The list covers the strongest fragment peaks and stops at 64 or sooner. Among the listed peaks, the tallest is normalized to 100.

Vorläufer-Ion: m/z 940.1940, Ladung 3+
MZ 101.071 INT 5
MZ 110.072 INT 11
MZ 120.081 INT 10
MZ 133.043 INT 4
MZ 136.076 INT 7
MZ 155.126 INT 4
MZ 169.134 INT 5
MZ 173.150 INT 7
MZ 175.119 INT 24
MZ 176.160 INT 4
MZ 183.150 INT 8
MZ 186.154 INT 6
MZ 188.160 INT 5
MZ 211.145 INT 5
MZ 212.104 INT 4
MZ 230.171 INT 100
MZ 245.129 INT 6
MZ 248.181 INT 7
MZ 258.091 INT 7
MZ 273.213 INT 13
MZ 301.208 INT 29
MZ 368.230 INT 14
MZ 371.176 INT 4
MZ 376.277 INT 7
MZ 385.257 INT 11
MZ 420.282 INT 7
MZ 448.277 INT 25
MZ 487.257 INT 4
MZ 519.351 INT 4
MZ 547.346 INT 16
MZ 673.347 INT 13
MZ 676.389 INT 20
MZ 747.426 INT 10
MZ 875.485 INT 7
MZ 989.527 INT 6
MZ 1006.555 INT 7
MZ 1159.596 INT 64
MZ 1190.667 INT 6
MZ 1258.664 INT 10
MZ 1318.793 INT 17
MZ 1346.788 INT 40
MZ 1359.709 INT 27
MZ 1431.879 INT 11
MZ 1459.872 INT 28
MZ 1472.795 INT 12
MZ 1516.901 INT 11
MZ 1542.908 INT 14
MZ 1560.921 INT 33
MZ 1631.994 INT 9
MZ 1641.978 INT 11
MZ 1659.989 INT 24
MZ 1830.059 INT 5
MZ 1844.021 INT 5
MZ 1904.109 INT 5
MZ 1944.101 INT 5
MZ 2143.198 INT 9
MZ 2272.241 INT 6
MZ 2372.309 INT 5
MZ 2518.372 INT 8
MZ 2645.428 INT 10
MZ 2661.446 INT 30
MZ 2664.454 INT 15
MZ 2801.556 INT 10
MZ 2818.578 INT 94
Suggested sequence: (+229.16)-AFVEAQNK(+229.16)ITVPFLEQC(+57.02)PIR [confident, 99%]
Modified residues: a TMT 6/10/11-plex tag on the N-terminus, a TMT 6/10/11-plex tag on K8 and carbamidomethylation on C17
Error: -0.5 ppm
Share of listed intensity explained: 82%
Taxon: Homo sapiens
Residues whose order the peaks leave open: P12-F13, L14-E15, Q16-C17, P18-I19
Fragment ions: 101.071: imm. Q | 120.081: imm. F | 133.043: imm. C(cam) | 175.119: y1 | 183.150: int PI-CO | 211.145: int PI | 230.171: tag ion | 245.129: int PF | 258.091: int C(+57.02)P | 273.213: a1 | 301.208: b1 | 368.230: y3-NH3 | 371.176: int C(+57.02)PI | 385.257: y3 | 420.282: a2 | 448.277: b2 | 487.257: int PFLE | 519.351: a3 | 547.346: b3 | 673.347: y5 | 676.389: b4 | 747.426: b5 | 875.485: b6 | 989.527: b7 | 1159.596: y9 | 1258.664: y10 | 1318.793: a8 | 1346.788: b8 | 1359.709: y11 | 1431.879: a9 | 1459.872: b9 | 1472.795: y12 | 1542.908: b10-H2O | 1560.921: b10 | 1631.994: a11 | 1641.978: b11-H2O | 1659.989: b11 | 1830.059: y13 | 1904.109: b13 | 1944.101: y14 | 2143.198: y16 | 2272.241: y17 | 2518.372: y19 | 2818.578: precursor

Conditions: Biological source: Homo sapiens. Sample conditions: strain: iPSC line with NKX2-1 GFP and SFTPC tdTomato reporters; material: iPSC-derived alveolar epithelial type 2 cells; genotype: doxycycline-inducible KRAS G12D in AAVS1; extract: whole proteome; tmt mix: doxycycline vs vehicle. Cleavage enzyme: trypsin. Spectrometer: Q Exactive HF-X. The software merged each recognised isotope cluster into one peak at charge 1.